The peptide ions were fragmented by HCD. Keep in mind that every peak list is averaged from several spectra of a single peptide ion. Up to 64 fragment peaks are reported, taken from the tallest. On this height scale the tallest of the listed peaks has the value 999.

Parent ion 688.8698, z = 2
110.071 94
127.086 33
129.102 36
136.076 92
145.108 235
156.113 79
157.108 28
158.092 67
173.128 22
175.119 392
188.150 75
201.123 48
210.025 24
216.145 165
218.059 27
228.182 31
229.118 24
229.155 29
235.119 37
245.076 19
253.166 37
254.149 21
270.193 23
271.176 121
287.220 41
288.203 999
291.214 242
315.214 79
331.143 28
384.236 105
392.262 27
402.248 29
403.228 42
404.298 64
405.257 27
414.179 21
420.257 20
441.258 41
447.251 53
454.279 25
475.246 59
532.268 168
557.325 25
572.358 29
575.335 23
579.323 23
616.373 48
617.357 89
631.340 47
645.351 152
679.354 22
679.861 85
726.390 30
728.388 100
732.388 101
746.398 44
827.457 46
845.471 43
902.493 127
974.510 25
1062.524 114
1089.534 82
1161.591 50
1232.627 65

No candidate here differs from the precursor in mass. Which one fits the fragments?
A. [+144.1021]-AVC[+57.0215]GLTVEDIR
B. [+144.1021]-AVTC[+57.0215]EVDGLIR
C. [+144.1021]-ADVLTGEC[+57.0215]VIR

Candidate A. b and y ion matches: 17 for A, 7 for B and 5 for C.

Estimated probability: 99%
Ions assigned: 145.108 -> cleaved tag, 157.108 -> y1-H2O, 158.092 -> y1-NH3, 173.128 -> int TV-CO, 175.119 -> y1, 188.150 -> a1, 201.123 -> int TV, 216.145 -> b1, 218.059 -> int C[+57.0215]G, 229.118 -> int VE, 245.076 -> int ED, 270.193 -> y2-H2O, 271.176 -> y2-NH3, 287.220 -> a2, 288.203 -> y2, 315.214 -> b2, 331.143 -> int C[+57.0215]GL, 403.228 -> y3, 447.251 -> a3, 475.246 -> b3, 532.268 -> b4, 617.357 -> a5, 631.340 -> y5, 645.351 -> b5, 679.861 -> parent-H2O(2+), 728.388 -> b6-H2O, 732.388 -> y6, 746.398 -> b6, 827.457 -> b7-H2O, 845.471 -> b7, 902.493 -> y8, 974.510 -> b8, 1062.524 -> y9, 1089.534 -> b9, 1161.591 -> y10